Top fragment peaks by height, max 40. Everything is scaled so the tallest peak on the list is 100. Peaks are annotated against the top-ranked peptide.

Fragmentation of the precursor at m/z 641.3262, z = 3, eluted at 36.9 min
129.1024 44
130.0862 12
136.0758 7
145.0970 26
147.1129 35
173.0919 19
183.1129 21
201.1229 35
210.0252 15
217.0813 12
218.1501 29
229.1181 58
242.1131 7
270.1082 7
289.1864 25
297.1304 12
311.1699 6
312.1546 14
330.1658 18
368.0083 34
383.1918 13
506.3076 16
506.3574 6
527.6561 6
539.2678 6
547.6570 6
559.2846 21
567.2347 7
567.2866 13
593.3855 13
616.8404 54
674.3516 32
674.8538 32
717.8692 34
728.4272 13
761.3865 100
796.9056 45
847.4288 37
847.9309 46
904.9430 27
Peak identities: y1+ 147.1129; y2+ 218.1501; y3+ 289.1864; y3++ 145.0970; y8+ 728.4272; y12++ 616.8404; y13++ 674.3516; y14++ 717.8692; y15++ 761.3865; y16++ 796.9056; y17++ 847.4288; y18++ 904.9430; b2+ 229.1181; b3+ 330.1658; y1-H2O+ 129.1024; y1-NH3+ 130.0862; b3-H2O+ 312.1546; b4-H2O+ 383.1918; a2+ 201.1229; TA internal 173.0919; DT internal 217.0813; PGS internal 242.1131; imm. Y 136.0758; y13++ isotope 674.8538; y17++ isotope 847.9309
Peptide call: LDTASSN(+0.98)GYQRPGSVVAAK
Confidence: confident
Calculated mass: 1920.9541 Da
Precursor mass error: +1.4 ppm
Share of listed intensity explained: 80%
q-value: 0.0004
Protein match: Rho GTPase-activating protein 42 (Arhgap42, B2RQE8)
Protein positions: 751-769
Species: Mus musculus
Precursor neutral mass: 1920.957 Da

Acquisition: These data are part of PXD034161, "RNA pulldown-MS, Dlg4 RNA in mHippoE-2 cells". Species: Mus musculus. Recorded for this sample: strain: mHippoE-2; material: hippocampal cell line lysate; extract: RNA pulldown, streptavidin-agarose, biotin elution. Peptides were produced with trypsin as the protease. Run on Q Exactive HF.